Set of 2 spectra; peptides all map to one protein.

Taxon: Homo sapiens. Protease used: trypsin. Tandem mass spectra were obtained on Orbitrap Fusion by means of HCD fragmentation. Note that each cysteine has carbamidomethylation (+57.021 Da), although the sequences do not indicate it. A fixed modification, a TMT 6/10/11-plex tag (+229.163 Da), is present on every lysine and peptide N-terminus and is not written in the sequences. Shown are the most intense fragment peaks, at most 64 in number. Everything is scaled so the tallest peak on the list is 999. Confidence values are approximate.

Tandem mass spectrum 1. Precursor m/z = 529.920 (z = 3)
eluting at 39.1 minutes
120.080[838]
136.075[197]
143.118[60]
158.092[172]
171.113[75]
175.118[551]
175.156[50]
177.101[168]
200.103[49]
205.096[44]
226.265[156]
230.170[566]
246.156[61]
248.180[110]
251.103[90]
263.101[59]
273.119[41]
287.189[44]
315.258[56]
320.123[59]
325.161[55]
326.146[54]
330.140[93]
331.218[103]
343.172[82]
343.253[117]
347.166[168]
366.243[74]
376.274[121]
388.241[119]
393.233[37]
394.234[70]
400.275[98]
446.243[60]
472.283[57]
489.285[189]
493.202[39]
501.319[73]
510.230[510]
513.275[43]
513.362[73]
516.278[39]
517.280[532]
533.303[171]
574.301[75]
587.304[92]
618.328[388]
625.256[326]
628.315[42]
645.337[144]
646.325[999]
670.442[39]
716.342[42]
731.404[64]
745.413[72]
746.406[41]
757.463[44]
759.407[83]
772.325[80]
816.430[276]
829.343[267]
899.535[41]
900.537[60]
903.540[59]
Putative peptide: TGEELGFDYGDR (confidence 0.99)
Annotation:
120.080[838] = Imm-F
136.075[197] = Imm-Y
143.118[60] = int. LG-CO
158.092[172] = y1-NH3
171.113[75] = int. LG
175.118[551] = y1
175.156[50] = n/a
177.101[168] = int. GF-CO
200.103[49] = n/a
205.096[44] = int. GF
226.265[156] = n/a
230.170[566] = intact tag
246.156[61] = n/a
248.180[110] = n/a
251.103[90] = n/a
263.101[59] = int. FD
273.119[41] = y2-NH3
287.189[44] = n/a
315.258[56] = n/a
320.123[59] = int. GFD
325.161[55] = n/a
326.146[54] = n/a
330.140[93] = y3-NH3
331.218[103] = b1
343.172[82] = n/a
343.253[117] = n/a
347.166[168] = y3
366.243[74] = n/a
376.274[121] = n/a
388.241[119] = b2
393.233[37] = n/a
394.234[70] = n/a
400.275[98] = n/a
446.243[60] = n/a
472.283[57] = n/a
489.285[189] = a3
493.202[39] = y4-NH3
501.319[73] = n/a
510.230[510] = y4
513.275[43] = n/a
513.362[73] = n/a
516.278[39] = n/a
517.280[532] = b3
533.303[171] = n/a
574.301[75] = n/a
587.304[92] = n/a
618.328[388] = a4
625.256[326] = y5
628.315[42] = b4-H2O
645.337[144] = n/a
646.325[999] = b4
670.442[39] = n/a
716.342[42] = n/a
731.404[64] = n/a
745.413[72] = n/a
746.406[41] = n/a
757.463[44] = n/a
759.407[83] = b5
772.325[80] = y6
816.430[276] = b6
829.343[267] = y7
899.535[41] = n/a
900.537[60] = n/a
903.540[59] = n/a

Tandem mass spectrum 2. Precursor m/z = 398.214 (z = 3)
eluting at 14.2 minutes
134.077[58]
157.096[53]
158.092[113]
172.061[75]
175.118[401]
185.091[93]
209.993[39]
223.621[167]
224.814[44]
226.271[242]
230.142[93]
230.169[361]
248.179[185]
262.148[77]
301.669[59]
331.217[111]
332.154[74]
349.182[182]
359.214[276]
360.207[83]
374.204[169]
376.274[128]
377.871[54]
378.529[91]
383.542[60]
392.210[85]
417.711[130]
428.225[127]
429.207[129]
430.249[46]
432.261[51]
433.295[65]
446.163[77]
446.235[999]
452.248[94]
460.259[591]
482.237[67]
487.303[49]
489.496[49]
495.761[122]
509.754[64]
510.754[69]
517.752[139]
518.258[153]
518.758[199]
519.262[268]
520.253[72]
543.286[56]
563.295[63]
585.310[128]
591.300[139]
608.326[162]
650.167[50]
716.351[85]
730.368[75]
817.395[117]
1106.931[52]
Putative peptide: ETMRPSSR (confidence 0.99)
Annotation:
134.077[58] = n/a
157.096[53] = int. PS-CO
158.092[113] = y1-NH3
172.061[75] = n/a
175.118[401] = y1
185.091[93] = int. PS
209.993[39] = n/a
223.621[167] = y4²⁺
224.814[44] = n/a
226.271[242] = n/a
230.142[93] = n/a
230.169[361] = intact tag
248.179[185] = n/a
262.148[77] = y2
301.669[59] = y5²⁺
331.217[111] = a1
332.154[74] = y3-NH3
349.182[182] = y3
359.214[276] = b1
360.207[83] = n/a
374.204[169] = b4²⁺
376.274[128] = n/a
377.871[54] = n/a
378.529[91] = n/a
383.542[60] = n/a
392.210[85] = precursor-H2O³⁺
417.711[130] = y7²⁺
428.225[127] = y4-H2O
429.207[129] = y4-NH3
430.249[46] = n/a
432.261[51] = a2
433.295[65] = n/a
446.163[77] = n/a
446.235[999] = y4
452.248[94] = n/a
460.259[591] = b2
482.237[67] = n/a
487.303[49] = n/a
489.496[49] = n/a
495.761[122] = n/a
509.754[64] = n/a
510.754[69] = n/a
517.752[139] = n/a
518.258[153] = n/a
518.758[199] = n/a
519.262[268] = n/a
520.253[72] = n/a
543.286[56] = n/a
563.295[63] = n/a
585.310[128] = y5-NH3
591.300[139] = b3
608.326[162] = n/a
650.167[50] = n/a
716.351[85] = y6-NH3
730.368[75] = b4-NH3
817.395[117] = y7-NH3
1106.931[52] = n/a

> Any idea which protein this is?
Histone-lysine N-methyltransferase EHMT2 (EHMT2, Q96KQ7).

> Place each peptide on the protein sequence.
ETMRPSSR (467-474), TGEELGFDYGDR (1146-1157).

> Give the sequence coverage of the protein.
The covered part amounts to 20 of 1210 residues (2%).